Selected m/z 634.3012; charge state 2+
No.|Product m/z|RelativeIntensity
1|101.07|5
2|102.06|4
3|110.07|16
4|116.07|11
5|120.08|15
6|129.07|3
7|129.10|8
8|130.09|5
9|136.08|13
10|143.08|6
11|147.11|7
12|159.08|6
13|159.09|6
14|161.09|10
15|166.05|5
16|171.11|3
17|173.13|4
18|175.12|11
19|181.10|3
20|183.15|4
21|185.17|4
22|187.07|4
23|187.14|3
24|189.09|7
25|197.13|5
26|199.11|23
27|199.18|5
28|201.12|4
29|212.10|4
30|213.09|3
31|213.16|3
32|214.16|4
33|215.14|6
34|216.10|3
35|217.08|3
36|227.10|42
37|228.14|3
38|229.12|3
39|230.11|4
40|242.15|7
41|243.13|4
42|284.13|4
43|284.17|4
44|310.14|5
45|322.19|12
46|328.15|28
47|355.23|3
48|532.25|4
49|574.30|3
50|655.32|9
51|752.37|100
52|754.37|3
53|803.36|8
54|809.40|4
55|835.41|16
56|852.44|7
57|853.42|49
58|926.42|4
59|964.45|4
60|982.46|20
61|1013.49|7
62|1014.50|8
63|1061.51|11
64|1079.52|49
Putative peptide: STPETPFGEFR, 0.99
Modified residues: none | Calculated mass: 1266.5881 Da | Precursor error: -0.2 ppm | Share of listed intensity explained: 66% | Bond coverage: 7 of 10 | Protein: Uncharacterized protein (SMACR_08074, A0A8S8ZPF5) | Species: Sordaria macrospora | Measured neutral mass: 1266.588 Da
Ion assignments: immonium E = 102.06, immonium F = 120.08, internal GE-CO = 159.08, a2 = 161.09, internal TP-CO = 171.11, y1 = 175.12, internal TP-H2O = 181.10, internal GE = 187.07, b2 = 189.09, internal TP = 199.11, internal PE = 227.10, internal TPE-H2O = 310.14, y2 = 322.19, internal TPE = 328.15, y5 = 655.32, y6 = 752.37, y7-H2O = 835.41, y7 = 853.42, y8-H2O = 964.45, y8 = 982.46, y9-H2O = 1061.51, y9 = 1079.52

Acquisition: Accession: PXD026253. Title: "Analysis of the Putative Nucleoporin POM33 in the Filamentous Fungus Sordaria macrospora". The sample was sourced from Sordaria macrospora. Sample details: material: mycelium; medium: biomalt maize medium (BMM), liquid; time: 3 days growth; extract: anti-TagRFP-T pulldown, in-gel tryptic digest. Proteins were proteolysed with trypsin. The mass spectrometer was Q Exactive HF. Note that fragments of known charge are reported as if singly charged.